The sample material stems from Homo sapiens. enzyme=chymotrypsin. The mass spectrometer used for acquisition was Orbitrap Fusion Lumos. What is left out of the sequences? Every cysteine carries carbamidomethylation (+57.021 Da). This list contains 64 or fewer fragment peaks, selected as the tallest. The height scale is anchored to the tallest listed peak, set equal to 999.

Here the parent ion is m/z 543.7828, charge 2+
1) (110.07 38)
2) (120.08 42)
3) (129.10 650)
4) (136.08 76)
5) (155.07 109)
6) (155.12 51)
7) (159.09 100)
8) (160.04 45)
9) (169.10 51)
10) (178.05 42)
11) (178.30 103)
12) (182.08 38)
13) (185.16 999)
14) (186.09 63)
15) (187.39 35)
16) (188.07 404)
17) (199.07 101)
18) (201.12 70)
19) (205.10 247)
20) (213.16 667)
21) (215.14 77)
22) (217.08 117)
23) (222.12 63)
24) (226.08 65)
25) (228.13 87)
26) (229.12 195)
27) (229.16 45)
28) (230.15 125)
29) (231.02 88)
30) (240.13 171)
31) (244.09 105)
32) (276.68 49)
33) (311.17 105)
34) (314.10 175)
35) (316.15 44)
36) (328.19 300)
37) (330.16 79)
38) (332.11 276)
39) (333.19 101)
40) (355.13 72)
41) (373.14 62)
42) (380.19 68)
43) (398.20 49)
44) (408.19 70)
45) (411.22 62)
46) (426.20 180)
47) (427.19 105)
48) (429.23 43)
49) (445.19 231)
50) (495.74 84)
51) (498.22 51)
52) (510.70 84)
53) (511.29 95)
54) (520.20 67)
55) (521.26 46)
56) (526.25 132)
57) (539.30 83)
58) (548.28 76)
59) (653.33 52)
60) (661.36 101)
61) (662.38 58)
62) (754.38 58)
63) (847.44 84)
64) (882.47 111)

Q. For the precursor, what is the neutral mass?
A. The m/z less the proton mass (1.00728), all multiplied by 2, is 1085.551 Da.

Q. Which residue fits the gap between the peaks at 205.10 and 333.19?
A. The residue matching the gap of 128.09 is lysine (K), residue mass 128.09.

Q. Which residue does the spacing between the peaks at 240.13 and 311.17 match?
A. The distance between the peaks is 71.04, which fits the residue mass of alanine (A), 71.04.

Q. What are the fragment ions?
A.
y1 +W	205.10
y2 +K	333.19
y4 +NT	548.28
y5 +I	661.36
y7 +AD	847.44
b2 +[-17.0265]-QK	240.13
b3 +A	311.17
b4 +D	426.20
b6 +IN	653.33
b7 +T	754.38
b8 +K	882.47
b2-18	222.12
b4-18	408.19
imm W	159.09

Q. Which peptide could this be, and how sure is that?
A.
1) [-17.0265]-QKADINTKW [99%]

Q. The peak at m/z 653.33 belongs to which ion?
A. The peak at m/z 653.33 comes from b6, that is, the first 6 residues (QKADIN), charge 1+.

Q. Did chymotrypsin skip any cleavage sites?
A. Count: 0.

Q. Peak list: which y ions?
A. y1, y2, y4, y5 and y7.